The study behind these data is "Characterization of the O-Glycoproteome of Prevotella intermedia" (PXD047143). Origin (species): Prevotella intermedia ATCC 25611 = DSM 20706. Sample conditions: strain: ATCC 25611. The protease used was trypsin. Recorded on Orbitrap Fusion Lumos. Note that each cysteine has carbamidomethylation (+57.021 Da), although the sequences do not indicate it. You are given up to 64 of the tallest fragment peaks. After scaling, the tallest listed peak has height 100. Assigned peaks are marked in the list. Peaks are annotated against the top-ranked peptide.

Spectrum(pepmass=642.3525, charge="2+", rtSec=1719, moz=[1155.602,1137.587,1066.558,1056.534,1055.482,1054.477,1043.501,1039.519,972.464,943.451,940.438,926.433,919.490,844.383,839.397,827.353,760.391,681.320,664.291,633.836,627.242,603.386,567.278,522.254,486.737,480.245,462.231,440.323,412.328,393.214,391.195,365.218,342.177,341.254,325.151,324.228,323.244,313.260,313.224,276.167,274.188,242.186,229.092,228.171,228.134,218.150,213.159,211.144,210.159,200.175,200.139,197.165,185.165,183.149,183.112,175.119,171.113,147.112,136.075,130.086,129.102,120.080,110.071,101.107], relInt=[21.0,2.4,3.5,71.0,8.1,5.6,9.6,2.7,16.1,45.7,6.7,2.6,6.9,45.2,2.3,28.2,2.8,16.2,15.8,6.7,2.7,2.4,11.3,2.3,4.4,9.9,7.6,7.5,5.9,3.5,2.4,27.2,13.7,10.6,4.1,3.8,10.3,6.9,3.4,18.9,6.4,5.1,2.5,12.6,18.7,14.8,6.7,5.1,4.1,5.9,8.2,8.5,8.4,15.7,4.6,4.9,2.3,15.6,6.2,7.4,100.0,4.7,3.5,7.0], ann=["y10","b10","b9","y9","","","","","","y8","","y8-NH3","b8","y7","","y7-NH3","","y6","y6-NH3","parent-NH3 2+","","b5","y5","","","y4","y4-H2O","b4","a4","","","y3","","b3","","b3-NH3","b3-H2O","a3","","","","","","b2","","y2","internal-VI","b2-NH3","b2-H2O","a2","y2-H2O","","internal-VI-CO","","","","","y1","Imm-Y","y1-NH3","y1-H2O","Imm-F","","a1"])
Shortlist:
* KVIVYNSN[Deamidated]FAK (0.99)
Modifications: deamidation on N8
Formula: C60H94N14O17
Calculated mass: 1282.6921 Da
Precursor error: -1.3 ppm
Cleavages seen: 10 of 10
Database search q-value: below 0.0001
Precursor neutral mass: 1282.690 Da
Residues whose order the peaks leave open: none